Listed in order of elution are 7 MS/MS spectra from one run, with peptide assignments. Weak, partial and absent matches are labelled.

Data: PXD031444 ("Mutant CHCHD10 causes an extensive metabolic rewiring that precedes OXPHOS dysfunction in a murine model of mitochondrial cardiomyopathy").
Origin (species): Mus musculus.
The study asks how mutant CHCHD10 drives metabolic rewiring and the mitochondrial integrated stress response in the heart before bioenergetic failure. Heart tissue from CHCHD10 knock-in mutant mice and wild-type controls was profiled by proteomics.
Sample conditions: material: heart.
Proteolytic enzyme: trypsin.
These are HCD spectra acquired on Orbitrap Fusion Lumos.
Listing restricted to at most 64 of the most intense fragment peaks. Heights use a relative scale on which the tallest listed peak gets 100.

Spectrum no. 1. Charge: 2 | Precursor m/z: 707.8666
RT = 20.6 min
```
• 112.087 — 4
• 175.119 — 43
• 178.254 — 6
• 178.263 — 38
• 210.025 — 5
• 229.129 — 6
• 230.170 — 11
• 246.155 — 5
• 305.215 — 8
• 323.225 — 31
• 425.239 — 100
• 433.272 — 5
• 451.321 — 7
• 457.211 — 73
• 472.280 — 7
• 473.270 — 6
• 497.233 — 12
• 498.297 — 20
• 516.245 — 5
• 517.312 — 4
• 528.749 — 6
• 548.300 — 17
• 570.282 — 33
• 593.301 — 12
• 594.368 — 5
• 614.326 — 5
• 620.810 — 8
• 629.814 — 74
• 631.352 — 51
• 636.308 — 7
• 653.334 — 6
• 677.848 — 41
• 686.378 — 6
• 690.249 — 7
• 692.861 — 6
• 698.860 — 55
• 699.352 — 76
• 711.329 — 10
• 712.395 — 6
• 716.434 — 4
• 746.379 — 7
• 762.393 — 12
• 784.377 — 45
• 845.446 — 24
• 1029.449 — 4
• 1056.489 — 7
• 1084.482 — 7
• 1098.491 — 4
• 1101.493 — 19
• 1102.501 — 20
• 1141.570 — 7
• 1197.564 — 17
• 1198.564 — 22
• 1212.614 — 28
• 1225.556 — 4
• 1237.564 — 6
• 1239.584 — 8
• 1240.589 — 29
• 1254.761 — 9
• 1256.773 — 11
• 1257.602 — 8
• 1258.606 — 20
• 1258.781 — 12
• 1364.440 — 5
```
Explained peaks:
175.12: y1
246.16: y2
517.31: y5
631.35: y6
746.38: y7
845.45: y8
433.27: b1
570.28: b2
784.38: b4
1056.49: b7
229.13: y2-NH3
614.33: y6-NH3
698.86: parent-H2O^2+
699.35: parent-NH3^2+
112.09: Imm-R-NH3
305.22: whole tag
Peptide: [+304.2071]-QDVDNASLAR + a sodium ion in place of a proton (+21.982 Da) (site open)
Chance of being right: 90%
Alternative assignments: nothing close

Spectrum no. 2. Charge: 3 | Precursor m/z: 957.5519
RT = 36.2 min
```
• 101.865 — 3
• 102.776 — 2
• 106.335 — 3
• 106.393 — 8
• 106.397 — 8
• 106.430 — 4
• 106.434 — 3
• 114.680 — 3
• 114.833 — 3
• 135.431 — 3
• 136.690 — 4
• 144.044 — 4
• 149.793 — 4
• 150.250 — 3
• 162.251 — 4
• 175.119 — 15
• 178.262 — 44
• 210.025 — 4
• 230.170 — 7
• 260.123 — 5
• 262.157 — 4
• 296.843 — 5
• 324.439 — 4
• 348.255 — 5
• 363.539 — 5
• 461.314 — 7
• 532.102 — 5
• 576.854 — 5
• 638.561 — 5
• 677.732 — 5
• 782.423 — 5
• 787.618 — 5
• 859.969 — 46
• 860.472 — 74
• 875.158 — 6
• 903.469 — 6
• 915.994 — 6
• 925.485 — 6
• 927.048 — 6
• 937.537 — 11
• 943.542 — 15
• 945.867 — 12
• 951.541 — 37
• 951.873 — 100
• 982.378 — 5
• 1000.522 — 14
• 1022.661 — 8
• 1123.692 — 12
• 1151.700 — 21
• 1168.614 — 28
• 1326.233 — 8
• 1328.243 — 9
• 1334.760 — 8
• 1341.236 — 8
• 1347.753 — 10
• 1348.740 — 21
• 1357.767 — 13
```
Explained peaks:
175.12: y1
903.47: y9
1000.52: y10
1168.61: y12
859.97: y17^2+
461.31: b1
1022.66: b3
1151.70: b4
927.05: b11-NH3^2+
951.54: parent-NH3^3+
860.47: y17^2+ iso1
951.87: parent-NH3^3+ iso1
Peptide: [+304.2071]-RK[+304.2071]EEPPSLRPAPPPISGGGYR picked at isotope +1
Chance of being right: 90%
Alternative assignments: nothing close
Molecular formula: C116[13C]14H211N33[15N]4O35; Explained intensity: 53%; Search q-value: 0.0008

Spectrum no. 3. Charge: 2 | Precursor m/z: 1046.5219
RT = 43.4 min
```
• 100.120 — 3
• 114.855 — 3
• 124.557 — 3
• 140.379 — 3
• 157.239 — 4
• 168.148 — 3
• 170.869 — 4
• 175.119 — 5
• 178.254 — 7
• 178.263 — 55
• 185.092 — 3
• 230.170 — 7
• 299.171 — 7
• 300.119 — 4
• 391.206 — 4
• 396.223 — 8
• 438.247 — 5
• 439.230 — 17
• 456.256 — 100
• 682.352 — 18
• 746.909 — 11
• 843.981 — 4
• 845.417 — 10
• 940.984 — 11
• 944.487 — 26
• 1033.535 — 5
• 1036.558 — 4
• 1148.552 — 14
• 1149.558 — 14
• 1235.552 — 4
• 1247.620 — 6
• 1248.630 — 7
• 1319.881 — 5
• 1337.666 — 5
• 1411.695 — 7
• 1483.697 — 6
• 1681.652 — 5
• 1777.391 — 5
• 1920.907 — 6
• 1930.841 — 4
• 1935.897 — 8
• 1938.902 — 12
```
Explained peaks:
175.12: y1
456.26: y4
682.35: y6
845.42: y7
944.49: y8
300.12: b3
1033.54: b6
1148.55: b7
1247.62: b8
438.25: y4-H2O
439.23: y4-NH3
185.09: a2
1149.56: b7 iso1
1248.63: b8 iso1
Peptide: PDSWDK[+304.2071]DVYPEPPSR
Chance of being right: 98%
Alternative assignments: nothing close
Molecular formula: C88[13C]7H139N21[15N]2O30; Explained intensity: 53%; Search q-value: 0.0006

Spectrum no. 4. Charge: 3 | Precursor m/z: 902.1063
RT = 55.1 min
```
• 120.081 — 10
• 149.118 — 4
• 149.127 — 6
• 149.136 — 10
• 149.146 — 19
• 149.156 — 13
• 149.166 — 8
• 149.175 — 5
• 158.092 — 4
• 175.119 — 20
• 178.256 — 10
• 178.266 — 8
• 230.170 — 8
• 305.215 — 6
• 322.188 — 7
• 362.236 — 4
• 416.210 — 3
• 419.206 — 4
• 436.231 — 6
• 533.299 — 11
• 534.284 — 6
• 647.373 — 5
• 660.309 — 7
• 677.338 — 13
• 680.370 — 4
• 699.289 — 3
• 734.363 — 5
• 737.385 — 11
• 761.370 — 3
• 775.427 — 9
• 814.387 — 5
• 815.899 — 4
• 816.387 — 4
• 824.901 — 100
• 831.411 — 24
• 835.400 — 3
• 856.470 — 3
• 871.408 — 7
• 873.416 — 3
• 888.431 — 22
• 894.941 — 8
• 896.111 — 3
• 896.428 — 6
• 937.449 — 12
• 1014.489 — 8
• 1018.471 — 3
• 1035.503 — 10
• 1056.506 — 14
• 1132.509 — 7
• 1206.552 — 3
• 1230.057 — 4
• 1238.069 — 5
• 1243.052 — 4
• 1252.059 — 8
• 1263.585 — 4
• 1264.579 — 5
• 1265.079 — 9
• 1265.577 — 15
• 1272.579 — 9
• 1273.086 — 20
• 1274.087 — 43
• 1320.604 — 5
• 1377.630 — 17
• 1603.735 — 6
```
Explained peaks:
175.12: y1
322.19: y2
436.23: y3
677.34: y6
734.36: y7
831.41: y8
416.21: y8^2+
888.43: y9
1035.50: y10
1206.55: y12
1263.59: y13
1320.60: y14
1377.63: y15
824.90: y17^2+
362.24: b1
533.30: b3
680.37: b4
737.39: b5
1056.51: b8
835.40: b15^2+
937.45: b17^2+
1014.49: b19^2+
158.09: y1-NH3
419.21: y3-NH3
660.31: y6-NH3
814.39: y8-NH3
871.41: y9-NH3
1018.47: y10-NH3
1132.51: y11-NH3
815.90: y17-H2O^2+
816.39: y17-NH3^2+
873.42: y18-H2O^2+
896.11: parent-H2O^3+
896.43: parent-NH3^3+
120.08: Imm-F
305.22: whole tag
1264.58: y13 iso1
Peptide: [+304.2071]-GGNFGFGDSR[+28.0313]GGGGNFGPGPGSNFR
Chance of being right: 85%
Alternative assignments: nothing close
Molecular formula: C112[13C]7H171N35[15N]2O36; Explained intensity: 60%

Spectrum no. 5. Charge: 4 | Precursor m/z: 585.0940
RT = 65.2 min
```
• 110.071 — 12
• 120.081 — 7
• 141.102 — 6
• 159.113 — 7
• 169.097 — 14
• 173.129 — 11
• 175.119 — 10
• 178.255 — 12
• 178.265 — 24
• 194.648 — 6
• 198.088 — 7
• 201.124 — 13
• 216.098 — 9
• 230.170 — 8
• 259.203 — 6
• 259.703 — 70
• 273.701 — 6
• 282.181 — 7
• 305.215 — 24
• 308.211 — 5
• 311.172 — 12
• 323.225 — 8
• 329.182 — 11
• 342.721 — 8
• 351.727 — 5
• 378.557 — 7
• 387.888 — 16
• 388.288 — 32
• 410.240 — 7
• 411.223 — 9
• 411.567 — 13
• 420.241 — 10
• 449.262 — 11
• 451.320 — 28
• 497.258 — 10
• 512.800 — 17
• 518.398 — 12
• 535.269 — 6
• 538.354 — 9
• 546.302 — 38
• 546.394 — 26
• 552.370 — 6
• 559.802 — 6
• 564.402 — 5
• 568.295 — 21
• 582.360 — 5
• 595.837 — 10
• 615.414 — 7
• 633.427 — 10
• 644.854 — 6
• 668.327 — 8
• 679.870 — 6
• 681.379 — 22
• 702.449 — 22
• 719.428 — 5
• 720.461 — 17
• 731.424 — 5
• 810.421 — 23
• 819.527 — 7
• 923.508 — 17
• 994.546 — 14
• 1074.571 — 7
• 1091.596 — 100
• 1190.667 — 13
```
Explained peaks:
175.12: y1
497.26: y4
568.30: y5
681.38: y6
810.42: y7
923.51: y8
994.55: y9
1091.60: y10
546.30: y10^2+
1190.67: y11
595.84: y11^2+
546.39: b2
273.70: b2^2+
633.43: b3
720.46: b4
819.53: b5
1074.57: y10-NH3
615.41: b3-H2O
308.21: b3-H2O^2+
702.45: b4-H2O
351.73: b4-H2O^2+
518.40: a2
141.10: internal PA-CO
169.10: internal PA
173.13: internal IS-CO
198.09: internal QS-H2O
201.12: internal IS
216.10: internal QS
282.18: internal PAL
311.17: internal QSI-H2O
329.18: internal QSI
411.22: internal PALE
110.07: Imm-H
305.22: whole tag
Peptide: K[+304.2071]ISSVQSIVPALEIANAHR
Chance of being right: 98%
Alternative assignments: nothing close
Molecular formula: C97[13C]7H178N28[15N]2O30; Explained intensity: 59%; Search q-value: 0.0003

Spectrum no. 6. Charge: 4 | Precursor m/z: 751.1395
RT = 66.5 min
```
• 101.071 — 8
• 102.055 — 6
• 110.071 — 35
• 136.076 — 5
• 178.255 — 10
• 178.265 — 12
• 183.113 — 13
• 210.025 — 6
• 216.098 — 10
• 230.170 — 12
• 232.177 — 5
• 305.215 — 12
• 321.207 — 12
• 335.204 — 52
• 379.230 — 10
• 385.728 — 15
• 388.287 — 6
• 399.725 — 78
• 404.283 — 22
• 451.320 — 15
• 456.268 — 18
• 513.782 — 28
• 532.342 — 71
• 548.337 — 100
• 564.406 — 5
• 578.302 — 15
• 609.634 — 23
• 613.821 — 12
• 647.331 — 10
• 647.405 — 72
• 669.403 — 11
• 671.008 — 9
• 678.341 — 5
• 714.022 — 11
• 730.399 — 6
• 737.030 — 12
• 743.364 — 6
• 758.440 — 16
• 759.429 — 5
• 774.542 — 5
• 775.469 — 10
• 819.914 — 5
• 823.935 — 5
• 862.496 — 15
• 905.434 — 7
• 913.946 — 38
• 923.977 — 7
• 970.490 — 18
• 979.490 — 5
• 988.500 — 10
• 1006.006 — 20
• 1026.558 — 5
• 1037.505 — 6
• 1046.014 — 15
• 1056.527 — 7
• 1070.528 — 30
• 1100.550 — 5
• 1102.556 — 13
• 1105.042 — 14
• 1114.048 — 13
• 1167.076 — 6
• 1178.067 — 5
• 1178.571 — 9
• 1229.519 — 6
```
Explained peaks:
451.32: y1
548.34: y2
647.41: y3
775.47: y4
862.50: y5
823.94: y12^2+
923.98: y14^2+
988.50: y15^2+
1046.01: y16^2+
1102.56: y17^2+
1167.08: y18^2+
404.28: b1
532.34: b2
669.40: b3
335.20: b3^2+
399.73: b4^2+
456.27: b5^2+
1026.56: b6
513.78: b6^2+
578.30: b7^2+
613.82: b8^2+
678.34: b9^2+
913.95: b13^2+
609.63: b13^3+
970.49: b14^2+
647.33: b14^3+
1006.01: b15^2+
671.01: b15^3+
1070.53: b16^2+
714.02: b16^3+
1114.05: b17^2+
1178.07: b18^2+
758.44: y4-NH3
979.49: y15-H2O^2+
1037.51: y16-NH3^2+
905.43: b13-NH3^2+
1105.04: b17-H2O^2+
216.10: internal SQ
101.07: Imm-Q
102.06: Imm-E
110.07: Imm-H
305.22: whole tag
1178.57: b18^2+ iso1
Peptide: [+304.2071]-VQHELDEAEERADIAESQVN[-17.0265]K[+304.2071]
Chance of being right: 75%
Alternative assignments: nothing close

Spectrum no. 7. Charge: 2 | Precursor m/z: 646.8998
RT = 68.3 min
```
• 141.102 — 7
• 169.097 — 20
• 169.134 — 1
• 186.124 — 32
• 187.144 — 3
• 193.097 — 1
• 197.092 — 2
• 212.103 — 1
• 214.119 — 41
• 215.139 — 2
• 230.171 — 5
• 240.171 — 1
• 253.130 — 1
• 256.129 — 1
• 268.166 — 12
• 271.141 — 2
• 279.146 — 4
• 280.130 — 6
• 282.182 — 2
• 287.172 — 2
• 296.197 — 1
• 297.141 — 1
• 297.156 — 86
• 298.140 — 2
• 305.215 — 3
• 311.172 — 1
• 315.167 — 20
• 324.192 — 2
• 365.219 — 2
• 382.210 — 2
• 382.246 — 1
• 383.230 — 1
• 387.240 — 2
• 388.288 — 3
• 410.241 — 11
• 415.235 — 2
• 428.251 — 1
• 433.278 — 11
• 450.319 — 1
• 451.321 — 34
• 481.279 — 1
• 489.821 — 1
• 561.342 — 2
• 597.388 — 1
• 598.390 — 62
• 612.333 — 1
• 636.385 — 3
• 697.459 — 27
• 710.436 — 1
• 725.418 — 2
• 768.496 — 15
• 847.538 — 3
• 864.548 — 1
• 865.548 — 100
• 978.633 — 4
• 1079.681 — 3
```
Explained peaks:
451.32: y1
598.39: y2
697.46: y3
768.50: y4
865.55: y5
433.28: y5^2+
978.63: y6
489.82: y6^2+
1079.68: y7
214.12: b2
315.17: b3
428.25: b4
197.09: b2-NH3
297.16: b3-H2O
298.14: b3-NH3
410.24: b4-H2O
186.12: a2
287.17: a3
141.10: internal PA-CO
169.10: internal PA
187.14: internal TL-CO
215.14: internal TL
268.17: internal PAV
282.18: internal LPA
383.23: internal TLPA
415.24: internal PAVF
305.22: whole tag
Peptide: NVTLPAVFK[+304.2071]
Chance of being right: 99%
Alternative assignments: nothing close
Molecular formula: C55[13C]7H102N12[15N]2O15; Explained intensity: 90%; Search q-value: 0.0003